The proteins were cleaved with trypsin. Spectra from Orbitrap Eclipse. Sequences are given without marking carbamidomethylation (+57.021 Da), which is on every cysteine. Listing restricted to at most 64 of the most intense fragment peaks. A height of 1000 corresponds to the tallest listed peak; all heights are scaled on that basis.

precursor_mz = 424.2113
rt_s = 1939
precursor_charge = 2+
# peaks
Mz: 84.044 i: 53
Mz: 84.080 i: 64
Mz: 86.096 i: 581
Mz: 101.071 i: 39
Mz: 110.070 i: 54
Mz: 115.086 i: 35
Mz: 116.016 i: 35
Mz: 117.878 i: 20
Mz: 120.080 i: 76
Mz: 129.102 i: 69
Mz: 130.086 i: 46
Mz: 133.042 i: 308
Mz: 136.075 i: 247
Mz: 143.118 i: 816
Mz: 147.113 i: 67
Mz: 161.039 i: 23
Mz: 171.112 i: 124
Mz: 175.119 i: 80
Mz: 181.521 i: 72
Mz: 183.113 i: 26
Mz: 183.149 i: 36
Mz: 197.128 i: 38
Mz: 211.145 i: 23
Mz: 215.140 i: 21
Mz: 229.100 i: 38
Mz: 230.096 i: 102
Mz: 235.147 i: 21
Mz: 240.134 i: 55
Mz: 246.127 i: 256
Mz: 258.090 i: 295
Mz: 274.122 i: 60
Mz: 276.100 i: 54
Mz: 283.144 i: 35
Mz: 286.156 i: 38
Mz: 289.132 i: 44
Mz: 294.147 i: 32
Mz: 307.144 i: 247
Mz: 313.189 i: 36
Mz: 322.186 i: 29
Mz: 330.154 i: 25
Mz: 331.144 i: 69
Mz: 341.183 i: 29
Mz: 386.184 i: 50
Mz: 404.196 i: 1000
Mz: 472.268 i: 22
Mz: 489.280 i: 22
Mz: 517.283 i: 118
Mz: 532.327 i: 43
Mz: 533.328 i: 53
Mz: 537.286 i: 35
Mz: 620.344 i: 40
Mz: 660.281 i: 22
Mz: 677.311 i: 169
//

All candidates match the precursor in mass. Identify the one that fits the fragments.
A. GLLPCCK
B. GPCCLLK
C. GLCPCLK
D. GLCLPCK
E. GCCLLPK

D
Matched b and y fragment ions: 4 for A, 1 for B, 5 for C, 7 for D and 1 for E.

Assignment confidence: firm
Fragment matches: [(404.20, "y3"), (143.12, "a2"), (86.10, "imm. L/I"), (133.04, "imm. C(cam)"), (258.09, "int(PC)"), (246.13, "int(LC-CO)"), (307.14, "y2"), (677.31, "y5"), (171.11, "b2"), (517.28, "y4"), (230.10, "int(PC-CO)"), (331.14, "b3"), (129.10, "y1-H2O"), (147.11, "y1"), (84.08, "imm. K-NH3"), (274.12, "int(LC)"), (386.18, "y3-H2O"), (130.09, "y1-NH3"), (289.13, "y2-H2O"), (183.15, "int(LP-CO)"), (211.15, "int(LP)"), (660.28, "y5-NH3")]